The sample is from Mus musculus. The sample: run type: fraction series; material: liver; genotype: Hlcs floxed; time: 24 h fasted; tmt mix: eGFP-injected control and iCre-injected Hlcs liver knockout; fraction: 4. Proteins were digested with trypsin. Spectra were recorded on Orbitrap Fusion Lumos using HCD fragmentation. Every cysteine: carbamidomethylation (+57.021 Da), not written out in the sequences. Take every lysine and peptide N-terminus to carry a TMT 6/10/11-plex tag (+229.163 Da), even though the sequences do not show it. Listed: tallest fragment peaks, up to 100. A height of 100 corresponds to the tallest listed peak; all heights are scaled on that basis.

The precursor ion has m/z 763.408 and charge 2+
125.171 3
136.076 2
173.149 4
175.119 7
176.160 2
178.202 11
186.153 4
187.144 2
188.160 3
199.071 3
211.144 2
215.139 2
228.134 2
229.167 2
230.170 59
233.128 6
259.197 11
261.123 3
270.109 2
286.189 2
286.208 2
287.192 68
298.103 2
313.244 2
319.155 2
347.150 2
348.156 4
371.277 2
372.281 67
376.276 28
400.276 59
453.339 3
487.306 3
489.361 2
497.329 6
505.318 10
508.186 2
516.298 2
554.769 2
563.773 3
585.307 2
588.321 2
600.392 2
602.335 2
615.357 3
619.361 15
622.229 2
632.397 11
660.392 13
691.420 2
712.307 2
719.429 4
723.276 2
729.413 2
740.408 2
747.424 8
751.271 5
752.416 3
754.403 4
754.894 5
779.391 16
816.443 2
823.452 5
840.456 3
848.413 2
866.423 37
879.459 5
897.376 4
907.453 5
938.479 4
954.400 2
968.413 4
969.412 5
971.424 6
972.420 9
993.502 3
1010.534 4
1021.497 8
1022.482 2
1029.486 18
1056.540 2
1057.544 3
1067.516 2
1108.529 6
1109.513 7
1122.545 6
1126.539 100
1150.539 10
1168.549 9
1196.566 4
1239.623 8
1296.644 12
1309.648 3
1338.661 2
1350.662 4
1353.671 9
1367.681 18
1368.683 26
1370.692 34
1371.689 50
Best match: GLPYSCNEK (99%)
Modified residues: only the fixed ones; Calculated monoisotopic mass: 1524.8012 Da; Source protein: G-rich sequence factor 1 (Grsf1, Q8C5Q4); Location: 255-263; Stretches of unproven order: none
Labelled peaks:
- imm. Y, 136.076
- LP internal, 211.144
- whole tag, 230.170
- PY-CO internal, 233.128
- a1, 259.197
- PY internal, 261.123
- b1, 287.192
- PYS internal, 348.156
- a2, 372.281
- y1, 376.276
- b2, 400.276
- y2-H2O, 487.306
- b3, 497.329
- y2, 505.318
- PYSC internal, 508.186
- y7-H2O++, 554.769
- y7++, 563.773
- y3-NH3, 602.335
- y3, 619.361
- PYSCN internal, 622.229
- a4, 632.397
- b4, 660.392
- a5, 719.429
- b5-H2O, 729.413
- b5, 747.424
- PYSCNE internal, 751.271
- prec-H2O++, 754.403
- prec-NH3++, 754.894
- y4, 779.391
- y5-H2O, 848.413
- y5, 866.423
- a6, 879.459
- b6, 907.453
- a7, 993.502
- b7, 1021.497
- y6, 1029.486
- y7-H2O, 1108.529
- y7-NH3, 1109.513
- a8, 1122.545
- y7, 1126.539
- b8, 1150.539
- y8, 1239.623